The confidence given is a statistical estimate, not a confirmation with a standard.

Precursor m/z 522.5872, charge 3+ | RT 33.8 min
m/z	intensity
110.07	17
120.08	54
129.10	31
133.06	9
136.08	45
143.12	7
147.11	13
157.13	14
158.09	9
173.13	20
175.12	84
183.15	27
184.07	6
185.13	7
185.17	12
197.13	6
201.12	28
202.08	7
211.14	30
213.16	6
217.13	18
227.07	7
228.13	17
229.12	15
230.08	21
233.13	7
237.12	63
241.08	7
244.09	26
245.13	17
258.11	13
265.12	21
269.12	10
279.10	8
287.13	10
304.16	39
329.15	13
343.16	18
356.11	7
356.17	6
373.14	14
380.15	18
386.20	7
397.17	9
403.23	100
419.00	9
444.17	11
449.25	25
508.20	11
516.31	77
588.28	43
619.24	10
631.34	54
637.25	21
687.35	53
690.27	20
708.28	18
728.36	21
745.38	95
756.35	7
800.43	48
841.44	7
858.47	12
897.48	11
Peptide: TYDQEAINDLVER - 99%
Modified residues: none | Calculated monoisotopic mass: 1564.7369 Da | Mass error: +1.8 ppm | Share of listed intensity explained: 66% | Bonds covered: 11 of 12 | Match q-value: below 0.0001 | Protein's organism: Aliivibrio salmonicida | Measured neutral mass: 1564.740 Da
Assignments:
  136.08 immonium Y
  157.13 int. AI-CO
  158.09 y1-NH3
  175.12 y1
  185.13 int. AI
  185.17 int. LV-CO
  201.12 int. DL-CO
  202.08 int. ND-CO
  213.16 int. LV
  228.13 int. IN
  229.12 int. DL
  230.08 int. ND
  237.12 a2
  244.09 int. DQ
  258.11 int. QE
  265.12 b2
  279.10 int. YD
  287.13 y2-NH3
  304.16 y2
  329.15 int. QEA
  343.16 int. IND
  373.14 int. DQE
  380.15 b3
  386.20 y3-NH3
  403.23 y3
  444.17 int. DQEA
  508.20 b4
  516.31 y4
  619.24 b5-H2O
  631.34 y5
  637.25 b5
  690.27 b6-H2O
  708.28 b6
  728.36 y6-NH3
  745.38 y6
  841.44 y7-NH3
  858.47 y7

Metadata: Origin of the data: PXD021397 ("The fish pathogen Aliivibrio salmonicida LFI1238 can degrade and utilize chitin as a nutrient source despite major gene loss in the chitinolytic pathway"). Sample species: Aliivibrio salmonicida LFI1238. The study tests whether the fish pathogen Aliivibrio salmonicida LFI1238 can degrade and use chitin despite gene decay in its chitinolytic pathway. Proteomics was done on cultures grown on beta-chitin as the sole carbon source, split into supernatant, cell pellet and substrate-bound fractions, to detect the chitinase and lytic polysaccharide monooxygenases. Proteolysis: trypsin. Instrument used: Q Exactive. Fragmentation used: HCD.